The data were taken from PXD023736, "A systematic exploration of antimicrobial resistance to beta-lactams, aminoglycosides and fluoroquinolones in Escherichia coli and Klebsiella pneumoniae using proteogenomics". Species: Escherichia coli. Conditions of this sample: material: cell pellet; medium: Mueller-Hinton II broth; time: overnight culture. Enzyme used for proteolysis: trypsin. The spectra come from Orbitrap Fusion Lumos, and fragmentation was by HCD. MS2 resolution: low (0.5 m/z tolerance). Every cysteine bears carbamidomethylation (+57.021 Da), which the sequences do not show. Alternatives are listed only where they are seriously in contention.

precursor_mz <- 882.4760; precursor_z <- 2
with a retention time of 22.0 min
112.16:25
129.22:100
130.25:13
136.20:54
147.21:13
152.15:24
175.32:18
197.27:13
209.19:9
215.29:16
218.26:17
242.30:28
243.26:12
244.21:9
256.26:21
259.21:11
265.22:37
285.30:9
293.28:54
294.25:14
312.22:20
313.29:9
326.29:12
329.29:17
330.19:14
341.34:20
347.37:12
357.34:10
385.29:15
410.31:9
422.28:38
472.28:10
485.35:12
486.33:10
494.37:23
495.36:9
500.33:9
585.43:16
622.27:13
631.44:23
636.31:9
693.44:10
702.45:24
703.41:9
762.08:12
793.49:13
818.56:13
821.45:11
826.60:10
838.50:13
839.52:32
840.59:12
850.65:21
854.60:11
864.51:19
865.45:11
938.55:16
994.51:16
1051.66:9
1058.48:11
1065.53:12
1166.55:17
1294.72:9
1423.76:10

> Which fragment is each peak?
129.22 → y1-H2O
839.52 → y7
242.30 → b2
702.45 → y6
494.37 → y4
631.44 → y5
341.34 → b3
329.29 → y3-H2O
218.26 → y2
585.43 → b5
938.55 → y8
147.21 → y1
840.59 → y7 isotope
347.37 → y3
762.08 → y13²⁺
821.45 → y7-H2O
826.60 → b7
1423.76 → y12
1051.66 → y9
1294.72 → y11
703.41 → y6 isotope
495.36 → y4 isotope

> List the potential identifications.
IKVEDQLVHAHFEAK (confidence 99%)

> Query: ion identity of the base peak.
Ion y1-H2O is the peak at m/z 129.22: the last residue (K), charge 1+ after loss of water.

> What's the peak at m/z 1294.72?
m/z 1294.72 is assigned as y11, that is, the last 11 residues (DQLVHAHFEAK), charge 1+.

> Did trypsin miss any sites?
Missed cleavages: 1; C-terminal to K2.